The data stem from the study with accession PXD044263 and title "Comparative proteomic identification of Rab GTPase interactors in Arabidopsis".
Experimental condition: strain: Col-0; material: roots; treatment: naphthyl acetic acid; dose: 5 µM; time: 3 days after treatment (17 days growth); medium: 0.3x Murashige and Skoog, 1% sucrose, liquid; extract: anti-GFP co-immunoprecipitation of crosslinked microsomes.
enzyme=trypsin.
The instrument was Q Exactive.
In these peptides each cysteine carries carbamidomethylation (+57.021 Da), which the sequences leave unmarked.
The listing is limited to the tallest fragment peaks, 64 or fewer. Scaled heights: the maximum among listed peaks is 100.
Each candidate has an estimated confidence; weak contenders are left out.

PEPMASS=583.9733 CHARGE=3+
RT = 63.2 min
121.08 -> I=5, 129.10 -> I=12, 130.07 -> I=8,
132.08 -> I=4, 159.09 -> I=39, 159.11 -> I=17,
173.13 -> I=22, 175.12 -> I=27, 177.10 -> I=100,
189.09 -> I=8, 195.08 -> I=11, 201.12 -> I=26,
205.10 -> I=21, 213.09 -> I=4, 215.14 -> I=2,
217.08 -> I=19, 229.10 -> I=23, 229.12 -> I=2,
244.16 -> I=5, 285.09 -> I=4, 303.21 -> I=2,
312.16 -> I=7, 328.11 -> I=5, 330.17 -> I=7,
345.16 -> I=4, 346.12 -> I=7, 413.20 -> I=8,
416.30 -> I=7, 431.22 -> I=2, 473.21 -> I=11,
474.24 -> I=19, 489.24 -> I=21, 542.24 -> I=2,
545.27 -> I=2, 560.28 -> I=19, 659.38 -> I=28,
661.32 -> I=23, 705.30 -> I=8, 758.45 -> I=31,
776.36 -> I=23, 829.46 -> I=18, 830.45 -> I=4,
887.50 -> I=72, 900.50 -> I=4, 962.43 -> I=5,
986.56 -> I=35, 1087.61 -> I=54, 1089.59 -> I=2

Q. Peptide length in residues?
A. 15 residues long.

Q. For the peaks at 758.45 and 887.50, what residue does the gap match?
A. The distance between the peaks is 129.05, which fits the residue mass of glutamate (E), 129.04.

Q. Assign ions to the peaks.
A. 175.12 y1 +R, 303.21 y2 +K, 416.30 y3 +I, 659.38 y5 +NE, 758.45 y6 +V, 887.50 y7 +E, 986.56 y8 +V, 1087.61 y9 +T, 205.10 b2 +GF, 177.10 a2, 173.13 TV-CO internal, 189.09 TD-CO internal, 201.12 TV internal, 215.14 IT internal, 217.08 TD internal, 229.12 DI internal, 312.16 TDI-H2O internal, 328.11 ETD-H2O internal, 330.17 TDI internal, 346.12 ETD internal

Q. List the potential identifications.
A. GFETDITVEVNEIKR 99%

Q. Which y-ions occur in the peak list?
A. y1, y2, y3, y5, y6, y7, y8 and y9.

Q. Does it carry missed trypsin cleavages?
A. It contains 1, located after K14.

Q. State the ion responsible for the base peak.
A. m/z 177.10 is a2: the first 2 residues (GF), charge 1+, minus CO.

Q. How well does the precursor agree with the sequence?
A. Since the calculated m/z is 583.9721, the error works out to +2.1 ppm.